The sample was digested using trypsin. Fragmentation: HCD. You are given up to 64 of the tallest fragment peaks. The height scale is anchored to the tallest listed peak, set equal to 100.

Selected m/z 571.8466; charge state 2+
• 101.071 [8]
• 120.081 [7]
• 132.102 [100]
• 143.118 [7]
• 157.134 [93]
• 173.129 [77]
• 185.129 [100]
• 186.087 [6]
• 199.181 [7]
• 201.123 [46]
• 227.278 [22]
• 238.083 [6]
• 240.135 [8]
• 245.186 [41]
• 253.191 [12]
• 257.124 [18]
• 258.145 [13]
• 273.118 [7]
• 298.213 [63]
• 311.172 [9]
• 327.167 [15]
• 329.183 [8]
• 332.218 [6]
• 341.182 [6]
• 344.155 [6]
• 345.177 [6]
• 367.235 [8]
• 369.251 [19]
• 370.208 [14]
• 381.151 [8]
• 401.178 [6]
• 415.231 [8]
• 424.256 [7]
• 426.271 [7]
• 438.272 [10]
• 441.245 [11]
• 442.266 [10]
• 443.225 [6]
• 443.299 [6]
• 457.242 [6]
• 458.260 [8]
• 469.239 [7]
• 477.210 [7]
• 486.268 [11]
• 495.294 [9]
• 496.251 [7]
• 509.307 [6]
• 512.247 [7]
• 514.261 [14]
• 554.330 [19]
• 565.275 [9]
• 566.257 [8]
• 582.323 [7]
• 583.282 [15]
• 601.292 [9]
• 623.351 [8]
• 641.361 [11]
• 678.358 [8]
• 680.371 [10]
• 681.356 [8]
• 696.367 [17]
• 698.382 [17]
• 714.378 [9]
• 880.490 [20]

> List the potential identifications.
ALLAGQSGISLI
How sure: firm, 99%
Other possibilities: n/a

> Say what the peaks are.
101.071 → immonium Q
132.102 → y1
157.134 → a2
173.129 → int(IS-CO)
185.129 → b2
186.087 → int(GQ)
201.123 → int(IS)
240.135 → int(SGI-H2O)
245.186 → y2
257.124 → int(AGQ)
258.145 → int(SGI)
273.118 → int(GQS)
298.213 → b3
332.218 → y3
344.155 → int(AGQS)
345.177 → int(SGIS)
369.251 → b4
370.208 → int(LAGQ)
426.271 → b5
554.330 → b6
623.351 → b7-H2O
641.361 → b7
680.371 → b8-H2O
681.356 → b8-NH3
698.382 → b8
880.490 → b10-H2O

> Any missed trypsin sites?
There are none.

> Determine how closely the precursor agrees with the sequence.
The expected m/z is 571.8426, making the error +7.0 ppm.